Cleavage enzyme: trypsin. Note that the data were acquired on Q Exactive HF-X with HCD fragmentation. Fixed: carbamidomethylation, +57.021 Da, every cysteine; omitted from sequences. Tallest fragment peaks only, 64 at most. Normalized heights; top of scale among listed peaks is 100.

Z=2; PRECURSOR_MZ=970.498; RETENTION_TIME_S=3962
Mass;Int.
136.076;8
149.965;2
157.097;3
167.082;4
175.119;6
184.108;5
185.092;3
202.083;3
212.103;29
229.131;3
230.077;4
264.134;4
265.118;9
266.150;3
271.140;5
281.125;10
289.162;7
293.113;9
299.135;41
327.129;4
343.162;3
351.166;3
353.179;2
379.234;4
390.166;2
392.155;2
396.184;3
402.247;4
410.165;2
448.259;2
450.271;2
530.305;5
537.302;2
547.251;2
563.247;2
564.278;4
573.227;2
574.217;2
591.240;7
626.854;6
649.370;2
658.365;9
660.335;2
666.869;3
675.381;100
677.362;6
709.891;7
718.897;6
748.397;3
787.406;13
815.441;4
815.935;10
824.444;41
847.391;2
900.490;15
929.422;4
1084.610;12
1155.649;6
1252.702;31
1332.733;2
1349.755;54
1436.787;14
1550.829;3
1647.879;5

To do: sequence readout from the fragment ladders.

The 2+ precursor ion, m/z 970.498, has neutral mass 1938.981 Da.

y series, read from the C-terminus, starting from water plus a proton (19.018):
y1 175.119: +156.101 = R
y2 289.162: +114.043 = N
y3 402.247: +113.085 = L/I
y4 530.305: +128.058 = Q
y5 658.365: +128.060 = Q
y6 787.406: +129.041 = E
y7 900.490: +113.084 = L/I
y9 1084.610: +184.120 = perhaps A + L/I (order unknown)
y10 1155.649: +71.039 = A
y11 1252.702: +97.053 = P
y12 1349.755: +97.053 = P
y13 1436.787: +87.032 = S
y14 1550.829: +114.042 = N
y15 1647.879: +97.050 = P
Gap between the last y ion and the whole peptide (MH+): 292.11 = perhaps E + Y (order unknown)

b ladder, starting at 1.007 for a proton, read from the N-terminus:
b2 293.113: +292.106 = perhaps E + Y (order unknown)
b3 390.166: +97.053 = P
b5 591.240: +201.074 = perhaps N + S (order unknown)

Together the steps give [gap 292.106]PNSPPA[gap 184.120]LEQQLNR, with each open stretch written as its mass. L = Leu or Ile.

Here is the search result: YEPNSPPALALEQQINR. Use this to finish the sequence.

- YE: calculated 292.106, observed 292.106
- LA: calculated 184.121, observed 184.120
Its calculated mass is 1938.980 Da, and the precursor gives 1938.981.

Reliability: high, 99%
Assignments: {"136.076": "imm Y", "157.097": "internal-SP-CO", "167.082": "internal-SP-H2O", "175.119": "y1", "184.108": "internal-PN-CO", "185.092": "internal-SP", "202.083": "internal-NS", "212.103": "internal-PN", "265.118": "a2", "266.150": "internal-PPA", "281.125": "internal-PNS-H2O", "289.162": "y2", "293.113": "b2", "299.135": "internal-PNS", "379.234": "internal-PPAL", "390.166": "b3", "402.247": "y3", "450.271": "internal-PPALA", "530.305": "y4", "563.247": "a5", "564.278": "internal-PNSPPA", "573.227": "b5-H2O", "574.217": "b5-NH3", "591.240": "b5", "626.854": "y11²⁺", "658.365": "y5", "666.869": "y12-NH3²⁺", "675.381": "y12²⁺", "709.891": "y13-H2O²⁺", "718.897": "y13²⁺", "787.406": "y6", "815.441": "y15-H2O²⁺", "815.935": "y15-NH3²⁺", "824.444": "y15²⁺", "900.490": "y7", "1084.610": "y9", "1155.649": "y10", "1252.702": "y11", "1332.733": "y12-NH3", "1349.755": "y12", "1436.787": "y13", "1550.829": "y14", "1647.879": "y15"}